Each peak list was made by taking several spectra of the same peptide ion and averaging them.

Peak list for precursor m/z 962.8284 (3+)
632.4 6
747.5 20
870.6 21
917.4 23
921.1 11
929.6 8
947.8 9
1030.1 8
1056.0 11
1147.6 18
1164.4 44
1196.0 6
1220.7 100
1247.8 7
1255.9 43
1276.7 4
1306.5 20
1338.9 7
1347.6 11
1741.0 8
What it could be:
* (+304.21)-EPATLLEYSM(+15.99)NAVTEGIDAIATTR: 60%
* something else: 40%
What each peak is:
  632.4 y6
  747.5 y7
  870.6 b13++
  917.4 y9
  921.1 b14++
  929.6 b6
  1147.6 y11
  1255.9 b21++
  1306.5 b22++
  1347.6 b23-H2O++

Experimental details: The sample material stems from Arabidopsis thaliana. The data were collected using CID fragmentation. Low-resolution MS/MS; allow 0.5 m/z on fragment masses.